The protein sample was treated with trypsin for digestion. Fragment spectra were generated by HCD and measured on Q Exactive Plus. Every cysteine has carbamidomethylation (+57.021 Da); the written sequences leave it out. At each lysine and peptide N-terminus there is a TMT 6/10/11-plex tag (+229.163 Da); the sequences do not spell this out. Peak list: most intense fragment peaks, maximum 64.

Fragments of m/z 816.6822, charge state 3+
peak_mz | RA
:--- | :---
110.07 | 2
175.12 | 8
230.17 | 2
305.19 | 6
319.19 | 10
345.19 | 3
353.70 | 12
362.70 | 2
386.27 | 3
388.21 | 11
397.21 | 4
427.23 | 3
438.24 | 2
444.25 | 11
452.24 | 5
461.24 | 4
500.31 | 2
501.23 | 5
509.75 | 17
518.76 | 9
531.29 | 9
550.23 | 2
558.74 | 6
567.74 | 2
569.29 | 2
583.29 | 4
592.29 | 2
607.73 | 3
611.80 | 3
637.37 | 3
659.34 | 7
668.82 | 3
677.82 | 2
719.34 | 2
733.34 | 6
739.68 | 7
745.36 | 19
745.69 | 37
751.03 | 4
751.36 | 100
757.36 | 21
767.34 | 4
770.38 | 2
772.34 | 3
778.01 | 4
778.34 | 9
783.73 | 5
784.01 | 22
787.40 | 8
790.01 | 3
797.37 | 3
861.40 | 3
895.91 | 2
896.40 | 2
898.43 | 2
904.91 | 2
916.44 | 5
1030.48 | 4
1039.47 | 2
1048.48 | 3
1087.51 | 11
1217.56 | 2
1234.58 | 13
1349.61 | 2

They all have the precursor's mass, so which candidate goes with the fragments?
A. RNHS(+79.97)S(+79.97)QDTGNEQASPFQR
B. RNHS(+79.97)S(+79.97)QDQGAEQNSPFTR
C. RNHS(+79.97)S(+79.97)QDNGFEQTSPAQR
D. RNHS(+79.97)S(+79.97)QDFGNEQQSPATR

It is D, RNHS(+79.97)S(+79.97)QDFGNEQQSPATR.

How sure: very strong
Peak annotations: 110.07 = imm H, 175.12 = y1, 230.17 = tag ion, 319.19 = b3^2, 353.70 = b4-H3PO4^2, 386.27 = b1, 427.23 = y4-NH3, 444.25 = y4, 500.31 = b2, 531.29 = y5, 558.74 = b7-H3PO4^2, 607.73 = b7^2, 637.37 = b3, 659.34 = y6, 770.38 = y7-NH3, 784.01 = precursor-H3PO4^3, 787.40 = y7, 898.43 = y8-H2O, 916.44 = y8, 1030.48 = y9, 1087.51 = y10, 1234.58 = y11, 1349.61 = y12